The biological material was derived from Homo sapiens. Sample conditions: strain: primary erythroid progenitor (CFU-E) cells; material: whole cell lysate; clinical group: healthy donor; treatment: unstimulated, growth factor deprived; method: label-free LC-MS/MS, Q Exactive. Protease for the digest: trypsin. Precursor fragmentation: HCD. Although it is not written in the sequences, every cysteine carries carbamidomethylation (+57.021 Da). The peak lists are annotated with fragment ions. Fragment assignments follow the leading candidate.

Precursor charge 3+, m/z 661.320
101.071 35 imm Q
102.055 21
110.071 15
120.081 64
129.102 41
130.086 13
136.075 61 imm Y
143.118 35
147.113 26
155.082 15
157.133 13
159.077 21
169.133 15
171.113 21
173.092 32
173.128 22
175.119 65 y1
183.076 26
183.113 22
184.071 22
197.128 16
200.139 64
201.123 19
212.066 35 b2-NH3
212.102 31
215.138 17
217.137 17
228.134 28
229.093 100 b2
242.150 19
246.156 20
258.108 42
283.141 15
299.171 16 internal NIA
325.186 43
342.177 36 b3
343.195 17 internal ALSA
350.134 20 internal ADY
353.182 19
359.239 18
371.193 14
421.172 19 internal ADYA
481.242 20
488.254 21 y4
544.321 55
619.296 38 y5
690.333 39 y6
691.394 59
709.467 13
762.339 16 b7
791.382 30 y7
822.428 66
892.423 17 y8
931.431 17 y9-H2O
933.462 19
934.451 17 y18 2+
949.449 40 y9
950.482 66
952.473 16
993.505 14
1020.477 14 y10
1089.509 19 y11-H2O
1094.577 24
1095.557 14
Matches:
1) NNIADYALSAGTTAMNAQR: 99%
Formula: C81H132N26O30S; Monoisotopic mass: 1980.9323 Da; Share of listed intensity explained: 37%; Backbone bonds with an ion: 12 of 18; Source protein: Midasin (MDN1, Q9NU22); Residues: 1720-1738; Measured neutral mass: 1980.938 Da; Residues whose order the peaks leave open: A4-A7, L8-S9, N16-Q18
Likely interfering peptide: EAGLQMFGQLAR (2+, m/z 660.84): y2 246.156, b3 258.108, y3 359.239, b4 371.193, y5 544.321, y7 822.428, y8 950.482